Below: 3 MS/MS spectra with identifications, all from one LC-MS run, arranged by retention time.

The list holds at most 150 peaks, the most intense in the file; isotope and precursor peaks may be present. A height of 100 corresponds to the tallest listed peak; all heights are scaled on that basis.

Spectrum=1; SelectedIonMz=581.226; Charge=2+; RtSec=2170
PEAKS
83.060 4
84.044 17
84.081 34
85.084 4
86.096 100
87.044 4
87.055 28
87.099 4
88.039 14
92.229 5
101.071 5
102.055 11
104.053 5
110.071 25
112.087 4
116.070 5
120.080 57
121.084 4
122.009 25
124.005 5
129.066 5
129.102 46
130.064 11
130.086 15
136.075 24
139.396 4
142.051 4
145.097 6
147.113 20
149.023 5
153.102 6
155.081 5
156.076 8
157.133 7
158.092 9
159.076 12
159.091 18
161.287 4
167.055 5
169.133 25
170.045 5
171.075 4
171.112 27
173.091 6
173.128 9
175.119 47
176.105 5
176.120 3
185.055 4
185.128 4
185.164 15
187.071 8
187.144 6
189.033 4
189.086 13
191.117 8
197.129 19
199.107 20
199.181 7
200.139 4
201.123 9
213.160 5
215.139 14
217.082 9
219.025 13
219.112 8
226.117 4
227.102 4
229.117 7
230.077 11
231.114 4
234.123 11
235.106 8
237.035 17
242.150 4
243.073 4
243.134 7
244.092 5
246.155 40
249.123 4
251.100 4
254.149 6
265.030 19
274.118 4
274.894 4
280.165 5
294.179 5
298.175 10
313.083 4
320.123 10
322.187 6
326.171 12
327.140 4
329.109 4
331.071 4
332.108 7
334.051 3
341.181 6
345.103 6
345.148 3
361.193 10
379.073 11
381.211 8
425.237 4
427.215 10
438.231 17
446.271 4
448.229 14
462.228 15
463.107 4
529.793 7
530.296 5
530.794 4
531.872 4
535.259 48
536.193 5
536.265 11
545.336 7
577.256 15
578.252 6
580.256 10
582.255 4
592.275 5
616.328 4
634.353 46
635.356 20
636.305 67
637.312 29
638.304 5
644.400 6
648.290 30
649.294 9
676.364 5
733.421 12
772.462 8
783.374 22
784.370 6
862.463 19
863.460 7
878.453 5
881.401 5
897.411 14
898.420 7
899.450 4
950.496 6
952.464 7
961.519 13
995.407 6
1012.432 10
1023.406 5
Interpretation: C[+45.9877]DNFTSSWR (prob. 90%)
Species: Canis lupus
Interpreted peaks:
636.31  y5
120.08  imm. F
535.26  y4
175.12  y1
637.31  y5+i
87.06  imm. N
122.01  a1
783.37  y6
265.03  b2
159.09  imm. W
237.04  a2
448.23  y3
88.04  imm. D
897.41  y7
379.07  b3
536.27  y4+i
1012.43  y8
361.19  y2
158.09  y1-17
898.42  y7+i
784.37  y6+i
995.41  y8-17
121.08  imm. F+i
112.09  imm. R-17
176.12  y1+i
Further peaks fit a co-eluting peptide: TPVEVPVGSFK (2+, m/z 580.32): y1 147.11, b2 199.11, y2 294.18, b3 298.18, y3 381.21, b4 427.22, y4 438.23, y6 634.35, y7 733.42, y8 862.46

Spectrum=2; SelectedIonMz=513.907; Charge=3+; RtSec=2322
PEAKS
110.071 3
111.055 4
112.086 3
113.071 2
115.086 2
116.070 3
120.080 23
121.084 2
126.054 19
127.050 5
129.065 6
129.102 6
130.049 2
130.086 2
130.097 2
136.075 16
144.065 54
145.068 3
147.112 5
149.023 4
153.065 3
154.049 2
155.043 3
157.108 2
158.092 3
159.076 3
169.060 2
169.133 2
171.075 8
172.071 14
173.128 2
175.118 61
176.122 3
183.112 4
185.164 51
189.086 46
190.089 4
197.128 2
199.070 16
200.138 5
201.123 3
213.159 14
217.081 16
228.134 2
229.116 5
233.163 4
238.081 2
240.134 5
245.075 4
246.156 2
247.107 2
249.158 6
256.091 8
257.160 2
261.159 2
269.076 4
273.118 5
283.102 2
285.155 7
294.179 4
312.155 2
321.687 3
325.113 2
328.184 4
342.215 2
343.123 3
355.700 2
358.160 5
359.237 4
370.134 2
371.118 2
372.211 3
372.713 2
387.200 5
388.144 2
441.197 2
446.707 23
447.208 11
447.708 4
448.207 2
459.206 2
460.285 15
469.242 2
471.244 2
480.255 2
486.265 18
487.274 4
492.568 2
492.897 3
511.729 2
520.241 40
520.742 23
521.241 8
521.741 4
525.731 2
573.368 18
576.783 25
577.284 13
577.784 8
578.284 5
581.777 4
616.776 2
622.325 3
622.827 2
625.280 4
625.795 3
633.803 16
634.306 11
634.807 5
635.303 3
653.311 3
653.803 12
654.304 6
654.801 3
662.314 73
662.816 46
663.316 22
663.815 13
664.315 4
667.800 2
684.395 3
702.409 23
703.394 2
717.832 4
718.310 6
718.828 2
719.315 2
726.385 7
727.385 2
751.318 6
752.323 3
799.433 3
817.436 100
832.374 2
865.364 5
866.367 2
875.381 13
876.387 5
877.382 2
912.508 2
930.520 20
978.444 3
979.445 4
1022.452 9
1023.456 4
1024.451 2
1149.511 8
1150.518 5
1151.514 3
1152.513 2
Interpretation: DTGNLFC[+45.9877]TRPVDR (prob. 90%)
Interpreted peaks:
662.31  y11^2
175.12  y1
662.82  y11^2+i
189.09  a2
520.24  y8^2
576.78  y9^2
446.71  y7^2
520.74  y8^2+i
120.08  imm. F
663.32  y11^2+2i
486.27  y4
633.80  y10^2
199.07  b2-18
217.08  b2
172.07  internal GN
663.82  y11^2+3i
875.38  y7-17
577.28  y9^2+i
653.80  y11-17^2
447.21  y7^2+i
634.31  y10^2+i
1022.45  y8-17
521.24  y8^2+2i
577.78  y9^2+2i
256.09  b3-18
285.16  internal GNL
726.39  y6-17
654.30  y11-17^2+i
876.39  y7-17+i
200.14  internal NL-28
634.81  y10^2+2i
578.28  y9^2+3i
273.12  y2-17
1023.46  y8-17+i
521.74  y8^2+3i
447.71  y7^2+2i
233.16  internal LF-28
190.09  a2+i
112.09  imm. R-17
654.80  y11-17^2+2i
176.12  y1+i
158.09  y1-17
635.30  y10^2+3i
321.69  y5^2
372.21  y6^2
159.08  internal TG
653.31  y11-18^2
372.71  y6^2+i
1024.45  y8-17+2i
261.16  internal LF
727.39  y6-17+i
469.24  y4-17
511.73  y8-17^2
388.14  b4
197.13  internal PV
121.08  imm. F+i
169.13  internal PV-28
228.13  internal NL
312.16  internal PVD
370.13  b4-18
616.78  b11-18^2
371.12  b4-17
157.11  y1-18
448.21  y7^2+3i

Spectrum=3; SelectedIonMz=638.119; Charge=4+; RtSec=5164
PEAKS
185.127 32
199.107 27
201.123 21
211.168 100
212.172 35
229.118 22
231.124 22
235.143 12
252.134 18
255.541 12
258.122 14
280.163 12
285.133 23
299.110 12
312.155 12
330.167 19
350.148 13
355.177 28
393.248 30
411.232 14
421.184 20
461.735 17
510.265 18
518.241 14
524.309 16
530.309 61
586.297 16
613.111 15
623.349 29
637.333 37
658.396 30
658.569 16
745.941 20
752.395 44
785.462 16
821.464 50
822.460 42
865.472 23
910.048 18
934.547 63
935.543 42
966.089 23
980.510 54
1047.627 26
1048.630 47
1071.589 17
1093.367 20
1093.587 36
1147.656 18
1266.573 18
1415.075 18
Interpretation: TPAWYLKSIVETILIYKHFVK (prob. 90%)
Modifications: none | Backbone bonds with an ion: 8 of 20 | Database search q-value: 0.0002 | Species: Canis lupus | Order taken from the database: T1-P2, A3-Y5, L6-I13, F19-K21
Interpreted peaks:
934.55  y7
530.31  y4
821.46  y6
935.54  y7+i
822.46  y6+i
658.40  y5
393.25  y3
355.18  internal PAW
199.11  b2
1047.63  y8
966.09  y16^2
421.18  internal AWY
330.17  internal VET
252.13  b3-18
524.31  y8^2
518.24  internal PAWY
411.23  y6^2
312.16  internal VET-18

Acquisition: The sample comes from Canis lupus familiaris. Sample conditions: strain: MDCK; material: cells; genotype: FLAG-tagged ASK1 stable expression with tetracycline-inducible Scrib shRNA; extract: biotin switch, anti-FLAG immunoprecipitation of ASK1, trypsin digest. The digesting enzyme was trypsin. Tandem mass spectra were obtained on Q Exactive.